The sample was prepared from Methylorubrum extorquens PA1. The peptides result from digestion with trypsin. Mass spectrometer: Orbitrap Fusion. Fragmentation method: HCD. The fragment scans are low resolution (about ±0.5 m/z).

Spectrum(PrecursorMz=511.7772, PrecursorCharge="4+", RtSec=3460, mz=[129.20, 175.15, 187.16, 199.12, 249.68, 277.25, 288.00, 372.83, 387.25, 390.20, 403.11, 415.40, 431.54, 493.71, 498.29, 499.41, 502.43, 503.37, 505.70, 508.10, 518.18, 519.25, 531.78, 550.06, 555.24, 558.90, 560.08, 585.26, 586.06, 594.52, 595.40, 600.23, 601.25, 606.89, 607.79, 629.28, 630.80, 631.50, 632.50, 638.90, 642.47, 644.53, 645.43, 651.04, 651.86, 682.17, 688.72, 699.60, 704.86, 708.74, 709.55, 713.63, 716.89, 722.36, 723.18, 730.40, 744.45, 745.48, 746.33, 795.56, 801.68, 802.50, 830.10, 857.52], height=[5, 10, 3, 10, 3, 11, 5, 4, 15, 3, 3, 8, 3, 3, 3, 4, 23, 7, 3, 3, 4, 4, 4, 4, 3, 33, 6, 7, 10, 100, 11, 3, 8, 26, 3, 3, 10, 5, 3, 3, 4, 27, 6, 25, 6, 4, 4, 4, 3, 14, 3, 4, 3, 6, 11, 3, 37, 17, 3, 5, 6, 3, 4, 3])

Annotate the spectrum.
175.15  y1
199.12  a2
387.25  y3
498.29  b4
502.43  y4
503.37  y4 isotope
558.90  y9++
594.52  y10++
606.89  y15+++
629.28  b5
644.53  y16+++
651.04  y11++
708.74  y12++
730.40  y6
744.45  b6
745.48  b6 isotope
857.52  b7

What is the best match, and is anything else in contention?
{"LIRDMDIATREEVDVLR": 0.99}

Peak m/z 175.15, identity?
Peak at m/z 175.15, assigned y1: the last residue (R), charge 1+.

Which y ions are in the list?
y1, y3, y4, y6, y9, y10, y11, y12, y15 and y16.

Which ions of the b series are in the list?
b4, b5, b6 and b7.

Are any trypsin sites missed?
2 (after R3 and R10).